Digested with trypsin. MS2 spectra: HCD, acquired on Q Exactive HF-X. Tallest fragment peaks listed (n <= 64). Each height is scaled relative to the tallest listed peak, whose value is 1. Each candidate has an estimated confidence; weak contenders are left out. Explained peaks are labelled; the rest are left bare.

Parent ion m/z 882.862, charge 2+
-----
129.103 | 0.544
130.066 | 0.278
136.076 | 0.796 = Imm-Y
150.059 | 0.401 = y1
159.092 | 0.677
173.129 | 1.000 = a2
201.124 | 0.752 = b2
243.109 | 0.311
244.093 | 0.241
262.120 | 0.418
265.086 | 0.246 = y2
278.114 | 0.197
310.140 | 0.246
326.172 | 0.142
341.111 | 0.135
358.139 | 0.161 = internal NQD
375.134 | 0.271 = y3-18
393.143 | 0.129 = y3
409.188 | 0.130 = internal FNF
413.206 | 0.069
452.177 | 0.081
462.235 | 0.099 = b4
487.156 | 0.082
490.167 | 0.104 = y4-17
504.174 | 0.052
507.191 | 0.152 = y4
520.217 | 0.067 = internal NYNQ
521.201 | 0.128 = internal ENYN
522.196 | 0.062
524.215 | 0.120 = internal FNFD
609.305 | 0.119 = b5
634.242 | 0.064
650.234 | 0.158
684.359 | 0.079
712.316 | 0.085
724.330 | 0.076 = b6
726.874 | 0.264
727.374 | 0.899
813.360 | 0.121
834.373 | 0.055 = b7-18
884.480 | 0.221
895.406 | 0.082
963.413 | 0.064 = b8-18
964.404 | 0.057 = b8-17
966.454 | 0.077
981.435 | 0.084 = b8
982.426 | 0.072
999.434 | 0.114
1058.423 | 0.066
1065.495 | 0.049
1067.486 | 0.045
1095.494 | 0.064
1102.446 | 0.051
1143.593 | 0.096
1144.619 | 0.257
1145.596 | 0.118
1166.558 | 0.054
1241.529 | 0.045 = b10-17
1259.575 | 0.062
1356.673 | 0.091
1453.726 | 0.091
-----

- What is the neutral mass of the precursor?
  Mass (neutral) 1763.709 Da, computed as (m/z − 1.00728) × 2.

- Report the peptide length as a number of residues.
  14 amino acid residues.

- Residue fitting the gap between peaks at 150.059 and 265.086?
  Gap of 115.027 observed, consistent with residue mass 115.027 for aspartate (D).

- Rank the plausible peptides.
  #1 TVFNFDQENYNQDM (prob. 0.99)

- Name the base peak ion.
  At m/z 173.129 the ion is a2, which denotes the first 2 residues (TV), charge 1+, minus CO.